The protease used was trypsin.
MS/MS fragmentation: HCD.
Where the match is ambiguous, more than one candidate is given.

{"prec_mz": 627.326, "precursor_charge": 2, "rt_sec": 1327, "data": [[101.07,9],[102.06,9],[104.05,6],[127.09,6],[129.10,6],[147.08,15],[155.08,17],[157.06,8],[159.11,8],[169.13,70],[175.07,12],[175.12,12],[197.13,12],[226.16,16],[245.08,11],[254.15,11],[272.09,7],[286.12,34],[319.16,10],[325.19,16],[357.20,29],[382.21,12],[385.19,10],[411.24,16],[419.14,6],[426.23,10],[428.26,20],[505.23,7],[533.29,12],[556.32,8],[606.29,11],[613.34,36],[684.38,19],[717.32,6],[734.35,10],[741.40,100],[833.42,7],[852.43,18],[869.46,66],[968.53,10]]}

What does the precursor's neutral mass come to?
1252.637 Da, found by subtracting 1.00728 from the m/z and multiplying the difference by 2.

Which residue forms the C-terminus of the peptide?
That is arginine (R).

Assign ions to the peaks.
175.12 -> y1, 428.26 -> y4, 556.32 -> y6, 613.34 -> y7, 684.38 -> y8, 741.40 -> y9, 869.46 -> y10, 968.53 -> y11, 533.29 -> y12++, 286.12 -> b3, 385.19 -> b4, 411.24 -> y4-NH3, 852.43 -> y10-NH3, 357.20 -> a4, 127.09 -> GP-CO internal, 155.08 -> GP internal, 169.13 -> PV-CO internal, 197.13 -> PV internal, 254.15 -> GPV internal, 325.19 -> PVQ internal, 382.21 -> GPVQ internal, 101.07 -> imm(Q), 104.05 -> imm(M)

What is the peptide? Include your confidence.
MGPVQGAGGAPGVR (confident)
Looks chimeric with: SSDEVQTWGDK (2+), giving 175.07 -> b2, 319.16 -> y3, 419.14 -> b4, 606.29 -> y5, 734.35 -> y6, 833.42 -> y7